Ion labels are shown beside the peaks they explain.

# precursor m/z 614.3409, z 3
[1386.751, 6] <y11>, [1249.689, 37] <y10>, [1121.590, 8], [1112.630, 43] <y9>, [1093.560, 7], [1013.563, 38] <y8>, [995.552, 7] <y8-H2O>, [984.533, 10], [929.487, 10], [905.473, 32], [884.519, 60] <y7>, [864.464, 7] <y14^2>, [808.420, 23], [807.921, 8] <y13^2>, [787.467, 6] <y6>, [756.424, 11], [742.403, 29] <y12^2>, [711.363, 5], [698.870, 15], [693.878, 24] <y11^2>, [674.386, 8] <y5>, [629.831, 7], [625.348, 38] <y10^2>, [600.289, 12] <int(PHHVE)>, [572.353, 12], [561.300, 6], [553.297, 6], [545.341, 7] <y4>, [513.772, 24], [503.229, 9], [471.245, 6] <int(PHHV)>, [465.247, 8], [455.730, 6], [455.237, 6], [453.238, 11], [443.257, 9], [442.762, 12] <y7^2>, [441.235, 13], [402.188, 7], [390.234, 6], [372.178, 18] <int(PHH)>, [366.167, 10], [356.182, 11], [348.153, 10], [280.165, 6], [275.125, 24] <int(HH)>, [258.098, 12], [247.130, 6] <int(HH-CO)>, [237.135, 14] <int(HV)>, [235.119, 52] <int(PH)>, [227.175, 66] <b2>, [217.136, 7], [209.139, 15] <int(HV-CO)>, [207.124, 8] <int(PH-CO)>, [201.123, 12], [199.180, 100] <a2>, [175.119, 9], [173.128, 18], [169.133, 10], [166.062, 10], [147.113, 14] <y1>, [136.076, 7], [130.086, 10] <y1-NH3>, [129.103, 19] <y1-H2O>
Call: ILMPHHVEPLERLEK [0.99]
Error: -1.1 ppm; Intensity explained: 65%; Cleavages seen: 12 of 14; From protein: Serpin H1 (SERPINH1, P50454); Organism: Homo sapiens

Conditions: Origin (species): Homo sapiens. Conditions of this sample: material: lung tissue; clinical group: lung squamous cell carcinoma tumor; method: label-free LC-MS/MS, Q Exactive, basic reversed-phase fractionation; fraction: bRPLC fraction 11. The fragments were produced by HCD.